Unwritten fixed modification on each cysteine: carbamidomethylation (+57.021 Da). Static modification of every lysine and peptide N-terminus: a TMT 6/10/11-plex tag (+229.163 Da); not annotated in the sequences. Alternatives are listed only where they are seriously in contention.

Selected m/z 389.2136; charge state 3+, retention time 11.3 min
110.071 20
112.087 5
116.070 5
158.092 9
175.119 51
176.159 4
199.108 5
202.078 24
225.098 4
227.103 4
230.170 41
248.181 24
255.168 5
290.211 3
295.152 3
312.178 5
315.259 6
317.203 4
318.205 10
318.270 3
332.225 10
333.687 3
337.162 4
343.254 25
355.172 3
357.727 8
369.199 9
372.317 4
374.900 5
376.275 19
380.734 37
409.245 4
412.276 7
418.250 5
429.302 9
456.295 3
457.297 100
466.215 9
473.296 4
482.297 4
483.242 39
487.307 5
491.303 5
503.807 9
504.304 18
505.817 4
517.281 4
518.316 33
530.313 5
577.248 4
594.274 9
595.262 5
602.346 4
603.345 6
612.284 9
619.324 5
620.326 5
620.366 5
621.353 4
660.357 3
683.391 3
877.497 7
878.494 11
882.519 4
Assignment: LNPENGHR
Conf.: secure
Also possible: none
Elemental formula: C46[13C]4H81N16[15N]O15 | Theoretical neutral mass: 1164.6203 Da | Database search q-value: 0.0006 | Residues whose order the peaks leave open: none
Fragment assignments: y1 +R 175.12 | y2 +H 312.18 | y3 +G 369.20 | y4 +N 483.24 | y5 +E 612.28 | y6^2 +P 355.17 | b1 +L 343.25 | b2 +N 457.30 | b4 +PE 683.39 | y1-NH3 158.09 | y2-NH3 295.15 | y4-NH3 466.22 | y5-H2O 594.27 | y5-NH3 595.26 | a1 315.26 | a2 429.30 | internal-PE-CO 199.11 | internal-PE 227.10 | Imm-H 110.07 | Imm-R-NH3 112.09 | whole tag 230.17

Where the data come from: Material from Chryseobacterium sp. P567 was analysed. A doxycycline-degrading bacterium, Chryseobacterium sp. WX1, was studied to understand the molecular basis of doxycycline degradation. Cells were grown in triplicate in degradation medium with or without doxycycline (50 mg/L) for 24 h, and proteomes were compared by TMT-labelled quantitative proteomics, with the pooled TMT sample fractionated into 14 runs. Experimental condition: strain: WX1; material: cells; time: 24 h; medium: doxycycline degradation medium. Protein cleavage by trypsin. Measured on Orbitrap Exploris 480 (HCD).